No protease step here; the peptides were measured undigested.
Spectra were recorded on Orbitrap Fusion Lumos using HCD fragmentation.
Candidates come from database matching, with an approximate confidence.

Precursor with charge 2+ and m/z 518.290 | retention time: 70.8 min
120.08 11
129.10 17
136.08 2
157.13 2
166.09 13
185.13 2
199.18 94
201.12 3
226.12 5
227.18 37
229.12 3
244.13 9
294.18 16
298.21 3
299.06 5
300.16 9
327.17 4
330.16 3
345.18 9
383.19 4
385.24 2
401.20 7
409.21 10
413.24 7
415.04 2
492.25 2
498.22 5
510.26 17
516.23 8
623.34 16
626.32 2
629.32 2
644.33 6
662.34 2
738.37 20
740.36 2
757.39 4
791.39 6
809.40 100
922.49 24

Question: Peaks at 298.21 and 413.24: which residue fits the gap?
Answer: Difference 115.03, in line with aspartate (D) (residue mass 115.03).

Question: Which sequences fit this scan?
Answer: {"LLADITDKF": 0.99}

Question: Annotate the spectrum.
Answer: 809.40 (y7) | 199.18 (a2) | 227.18 (b2) | 922.49 (y8) | 738.37 (y6) | 510.26 (y4) | 623.34 (y5) | 294.18 (y2) | 166.09 (y1) | 120.08 (imm F) | 409.21 (y3) | 244.13 (internal DK) | 300.16 (internal LAD) | 345.18 (internal TDK) | 401.20 (internal ADIT) | 413.24 (b4) | 791.39 (y7-18) | 327.17 (internal TDK-18) | 298.21 (b3) | 330.16 (internal DIT) | 229.12 (internal DI) | 201.12 (internal DI-28) | 157.13 (internal LA-28) | 185.13 (internal LA) | 492.25 (y4-18) | 385.24 (a4)

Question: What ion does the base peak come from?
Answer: m/z: 809.40 | Ion: y7 | Description: the last 7 residues (ADITDKF), charge 1+

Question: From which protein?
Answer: Guanine deaminase (GDA, Q9Y2T3), residues 152 to 160.

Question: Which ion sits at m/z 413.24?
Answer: The ion at m/z 413.24 is b4, corresponding to the first 4 residues (LLAD), charge 1+.

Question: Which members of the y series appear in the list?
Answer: y1, y2, y3, y4, y5, y6, y7 and y8.